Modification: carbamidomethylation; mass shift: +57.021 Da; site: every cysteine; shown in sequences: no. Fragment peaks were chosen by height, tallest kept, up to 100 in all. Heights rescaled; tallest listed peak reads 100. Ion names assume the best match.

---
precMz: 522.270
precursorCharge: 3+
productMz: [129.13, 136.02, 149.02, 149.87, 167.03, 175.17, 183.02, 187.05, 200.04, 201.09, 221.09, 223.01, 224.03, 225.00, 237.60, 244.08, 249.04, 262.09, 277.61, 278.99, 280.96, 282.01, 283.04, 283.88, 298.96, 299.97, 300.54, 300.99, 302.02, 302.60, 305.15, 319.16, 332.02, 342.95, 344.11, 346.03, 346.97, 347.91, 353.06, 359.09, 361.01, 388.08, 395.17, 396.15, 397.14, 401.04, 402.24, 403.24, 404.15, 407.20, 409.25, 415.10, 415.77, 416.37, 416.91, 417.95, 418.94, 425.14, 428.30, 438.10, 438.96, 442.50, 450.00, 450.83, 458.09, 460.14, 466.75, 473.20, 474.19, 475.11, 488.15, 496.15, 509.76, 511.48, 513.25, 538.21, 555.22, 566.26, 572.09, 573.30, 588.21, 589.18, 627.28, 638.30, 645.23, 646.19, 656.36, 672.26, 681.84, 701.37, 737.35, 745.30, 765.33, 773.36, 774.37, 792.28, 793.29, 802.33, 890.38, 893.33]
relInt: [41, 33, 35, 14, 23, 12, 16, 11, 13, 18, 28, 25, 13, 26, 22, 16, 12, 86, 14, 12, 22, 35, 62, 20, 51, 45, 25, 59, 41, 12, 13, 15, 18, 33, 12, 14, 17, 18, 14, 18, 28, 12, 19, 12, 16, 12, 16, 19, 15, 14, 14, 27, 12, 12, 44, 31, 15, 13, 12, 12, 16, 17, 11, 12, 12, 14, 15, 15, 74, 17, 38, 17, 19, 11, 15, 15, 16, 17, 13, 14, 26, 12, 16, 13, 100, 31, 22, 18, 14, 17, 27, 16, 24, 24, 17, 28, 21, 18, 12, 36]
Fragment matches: y(2) +SR (262.09) | y(4) +PD (474.19) | y(5) +N (588.21) | y(6) +G (645.23) | y(7) +F (792.28) | y(8) +T (893.33) | b(5) (573.30) | b(6) +V (672.26) | b(7) +T (773.36) | y(2)-H2O (244.08) | y(3)-H2O (359.09) | b(5)-H2O (555.22) | y(4)+i (475.11) | y(5)+i (589.18) | y(6)+i (646.19)
First choice: LKETTVTFGNPDSR
Confidence: almost certain, 99%
Modifications: none | Intensity explained: 23% | Bonds covered: 7 of 13 | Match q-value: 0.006 | Taxon: Trichodesmium erythraeum | Observed mass: 1563.788 Da

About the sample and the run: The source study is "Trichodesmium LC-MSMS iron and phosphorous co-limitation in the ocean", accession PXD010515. Biological source: Trichodesmium erythraeum IMS101. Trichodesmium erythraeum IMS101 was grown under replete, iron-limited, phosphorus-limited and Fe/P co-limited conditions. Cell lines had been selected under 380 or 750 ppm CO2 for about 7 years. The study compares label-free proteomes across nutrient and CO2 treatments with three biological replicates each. Conditions of this sample: strain: IMS101. Proteolysis was carried out with trypsin. The instrument was Orbitrap Fusion. Fragment m/z values are accurate only to about 0.5.